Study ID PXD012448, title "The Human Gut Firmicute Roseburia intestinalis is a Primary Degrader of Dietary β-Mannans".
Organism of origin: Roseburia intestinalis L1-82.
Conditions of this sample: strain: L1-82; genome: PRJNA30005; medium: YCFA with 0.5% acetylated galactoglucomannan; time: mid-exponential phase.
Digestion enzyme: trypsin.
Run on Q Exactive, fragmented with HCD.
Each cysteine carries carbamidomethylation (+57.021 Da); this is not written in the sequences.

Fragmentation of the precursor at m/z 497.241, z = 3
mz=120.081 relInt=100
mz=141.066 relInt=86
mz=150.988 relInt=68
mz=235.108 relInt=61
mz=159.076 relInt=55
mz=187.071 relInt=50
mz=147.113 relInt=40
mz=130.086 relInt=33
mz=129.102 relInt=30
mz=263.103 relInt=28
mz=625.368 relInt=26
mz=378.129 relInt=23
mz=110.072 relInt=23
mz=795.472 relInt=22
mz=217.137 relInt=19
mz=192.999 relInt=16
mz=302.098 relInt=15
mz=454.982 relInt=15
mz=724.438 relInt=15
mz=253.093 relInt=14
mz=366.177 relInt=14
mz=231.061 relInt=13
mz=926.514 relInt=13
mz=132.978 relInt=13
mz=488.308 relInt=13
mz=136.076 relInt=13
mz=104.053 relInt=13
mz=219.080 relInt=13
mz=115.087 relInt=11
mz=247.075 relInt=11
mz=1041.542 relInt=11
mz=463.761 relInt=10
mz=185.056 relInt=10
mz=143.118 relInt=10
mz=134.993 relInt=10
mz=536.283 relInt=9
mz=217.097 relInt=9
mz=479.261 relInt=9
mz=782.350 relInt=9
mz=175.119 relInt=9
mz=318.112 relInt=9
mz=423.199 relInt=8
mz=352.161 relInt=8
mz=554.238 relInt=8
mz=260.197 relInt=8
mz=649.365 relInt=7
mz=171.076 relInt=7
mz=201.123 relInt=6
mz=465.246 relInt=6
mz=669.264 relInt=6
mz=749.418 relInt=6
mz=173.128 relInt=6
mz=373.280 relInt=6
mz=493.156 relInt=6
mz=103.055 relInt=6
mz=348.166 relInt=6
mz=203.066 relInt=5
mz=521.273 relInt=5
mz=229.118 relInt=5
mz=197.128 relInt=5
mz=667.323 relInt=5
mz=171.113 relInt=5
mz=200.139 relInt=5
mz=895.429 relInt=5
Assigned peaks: y1 147.113, y2 260.197, y3 373.280, y4 488.308, y5 625.368, y6 724.438, y7 795.472, y8 926.514, y8^2 463.761, y9 1041.542, y9^2 521.273, b2 187.071, b3 302.098, y1-H2O 129.102, y1-NH3 130.086, a2 159.076, AV-CO internal 143.118, AV internal 171.113, DL-CO internal 201.123, DD-CO internal 203.066, DM-CO internal 219.080, DL internal 229.118, DD internal 231.061, DF-CO internal 235.108, DM internal 247.075, HD internal 253.093, DF internal 263.103, DMA internal 318.112, VHD internal 352.161, HDL internal 366.177, DDF internal 378.129, AVHD internal 423.199, VHDL internal 465.246, HDLI internal 479.261, DDFD internal 493.156, immonium M 104.053, immonium H 110.072, immonium F 120.081
ID: ADDFDMAVHDLIK (confident, 99%)
Modifications: none
Chemical formula: C65H100N16O22S
Calculated mass: 1488.6919 Da
Matched intensity: 67%
Bond coverage: 11 of 12
Organism: Roseburia intestinalis
Order taken from the database: A1-D2